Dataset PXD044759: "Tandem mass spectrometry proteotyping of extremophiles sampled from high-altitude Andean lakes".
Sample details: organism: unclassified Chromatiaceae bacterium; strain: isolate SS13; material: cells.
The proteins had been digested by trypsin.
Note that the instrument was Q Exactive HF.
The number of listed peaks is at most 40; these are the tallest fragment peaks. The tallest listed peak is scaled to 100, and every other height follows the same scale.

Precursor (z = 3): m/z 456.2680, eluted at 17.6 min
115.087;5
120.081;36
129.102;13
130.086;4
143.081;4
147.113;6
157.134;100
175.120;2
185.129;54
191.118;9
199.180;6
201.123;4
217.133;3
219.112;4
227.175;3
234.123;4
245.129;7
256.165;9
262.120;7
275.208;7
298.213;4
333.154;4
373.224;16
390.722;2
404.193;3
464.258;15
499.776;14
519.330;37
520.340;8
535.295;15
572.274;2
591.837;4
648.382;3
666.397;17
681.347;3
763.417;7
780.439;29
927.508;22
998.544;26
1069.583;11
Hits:
1. ALLAAFNFPFKK (0.99)
Mods: none | Chemical formula: C69H103N15O14 | Precursor mass error: +0.9 ppm | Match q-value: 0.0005 | Measured neutral mass: 1365.782 Da
Peak assignments:
115.087;5 [int AA-CO]
120.081;36 [imm(F)]
129.102;13 [y1-H2O]
130.086;4 [y1-NH3]
143.081;4 [int AA]
147.113;6 [y1]
157.134;100 [a2]
175.120;2 [unknown]
185.129;54 [b2]
191.118;9 [int AF-CO]
199.180;6 [int LL-CO]
201.123;4 [unknown]
217.133;3 [int FP-CO]
219.112;4 [int AF]
227.175;3 [int LL]
234.123;4 [int FN-CO]
245.129;7 [int FP]
256.165;9 [int LAA]
262.120;7 [int FN]
275.208;7 [y2]
298.213;4 [b3]
333.154;4 [int AFN]
373.224;16 [int PFK]
390.722;2 [y6++]
404.193;3 [int AAFN]
464.258;15 [y7++]
499.776;14 [y8++]
519.330;37 [y4]
520.340;8 [unknown]
535.295;15 [y9++]
572.274;2 [unknown]
591.837;4 [y10++]
648.382;3 [y11++]
666.397;17 [y5]
681.347;3 [unknown]
763.417;7 [y6-NH3]
780.439;29 [y6]
927.508;22 [y7]
998.544;26 [y8]
1069.583;11 [y9]